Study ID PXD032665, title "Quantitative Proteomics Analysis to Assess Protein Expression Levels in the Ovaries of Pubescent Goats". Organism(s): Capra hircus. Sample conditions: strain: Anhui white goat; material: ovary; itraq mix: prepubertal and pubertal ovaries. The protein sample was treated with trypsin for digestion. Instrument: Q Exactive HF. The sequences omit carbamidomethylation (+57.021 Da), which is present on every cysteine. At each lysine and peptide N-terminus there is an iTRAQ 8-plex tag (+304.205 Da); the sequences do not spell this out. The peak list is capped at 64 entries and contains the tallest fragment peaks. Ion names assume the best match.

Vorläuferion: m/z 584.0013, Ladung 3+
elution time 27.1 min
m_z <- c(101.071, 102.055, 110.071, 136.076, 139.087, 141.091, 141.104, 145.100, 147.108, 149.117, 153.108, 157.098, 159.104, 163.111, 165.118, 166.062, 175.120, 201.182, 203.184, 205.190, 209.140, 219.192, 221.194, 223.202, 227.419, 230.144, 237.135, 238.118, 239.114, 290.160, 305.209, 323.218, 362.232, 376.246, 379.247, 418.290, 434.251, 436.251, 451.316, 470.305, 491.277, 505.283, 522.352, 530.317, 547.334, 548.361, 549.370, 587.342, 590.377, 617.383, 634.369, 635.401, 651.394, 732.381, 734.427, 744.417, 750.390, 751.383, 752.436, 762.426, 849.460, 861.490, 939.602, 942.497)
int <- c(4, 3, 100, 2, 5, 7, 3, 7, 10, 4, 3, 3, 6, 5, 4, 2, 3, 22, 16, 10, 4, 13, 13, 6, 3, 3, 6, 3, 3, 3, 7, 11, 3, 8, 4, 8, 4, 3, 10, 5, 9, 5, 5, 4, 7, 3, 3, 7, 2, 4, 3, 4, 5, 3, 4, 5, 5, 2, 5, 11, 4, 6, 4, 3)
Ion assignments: 451.316 = y1, 522.352 = y2, 651.394 = y3, 752.436 = y4, 418.290 = b1, 547.334 = b2, 634.369 = b3, 762.426 = b4, 861.490 = b5, 734.427 = y4-H2O, 436.251 = y5-H2O²⁺, 744.417 = b4-H2O, 101.071 = immonium Q, 102.055 = immonium E, 110.071 = immonium H, 305.209 = whole tag
Best match: LESQVHTEAK
Chance of being right: 99%
Modified residues: only the fixed ones; Formula: C62[13C]14H128N20[15N]2O24; Error: -3.5 ppm; Share of listed intensity explained: 41%; Backbone bonds with an ion: 9 of 9; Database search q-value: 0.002; Observed mass: 1748.982 Da